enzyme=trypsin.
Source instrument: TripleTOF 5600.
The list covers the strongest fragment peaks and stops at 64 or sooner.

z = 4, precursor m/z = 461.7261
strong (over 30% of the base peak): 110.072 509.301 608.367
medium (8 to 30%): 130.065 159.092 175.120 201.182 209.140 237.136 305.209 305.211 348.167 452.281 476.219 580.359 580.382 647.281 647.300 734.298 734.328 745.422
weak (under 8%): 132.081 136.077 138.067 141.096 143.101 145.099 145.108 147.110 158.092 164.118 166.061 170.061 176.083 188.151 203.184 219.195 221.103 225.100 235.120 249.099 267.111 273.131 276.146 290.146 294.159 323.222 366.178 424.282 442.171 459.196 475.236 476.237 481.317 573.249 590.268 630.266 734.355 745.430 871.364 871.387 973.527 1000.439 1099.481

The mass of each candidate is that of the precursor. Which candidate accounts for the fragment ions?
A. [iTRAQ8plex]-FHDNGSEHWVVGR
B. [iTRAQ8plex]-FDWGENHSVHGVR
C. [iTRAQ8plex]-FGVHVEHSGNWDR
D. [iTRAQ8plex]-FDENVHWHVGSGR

[iTRAQ8plex]-FGVHVEHSGNWDR, candidate C.

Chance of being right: 99%
Peak annotations: 175.120 (y1), 290.146 (y2), 476.219 (y3), 590.268 (y4), 647.281 (y5), 734.328 (y6), 871.387 (y7), 1000.439 (y8), 1099.481 (y9), 452.281 (b1), 509.301 (b2), 608.367 (b3), 745.430 (b4), 973.527 (b6), 158.092 (y1-NH3), 459.196 (y3-NH3), 573.249 (y4-NH3), 630.266 (y5-NH3), 424.282 (a1), 481.317 (a2), 580.382 (a3), 209.140 (internal VH-CO), 225.100 (internal HS), 237.136 (internal VH), 249.099 (internal EH-H2O), 267.111 (internal EH), 348.167 (internal HVE-H2O), 366.178 (internal HVE), 110.072 (immonium H), 159.092 (immonium W), 305.211 (cleaved tag)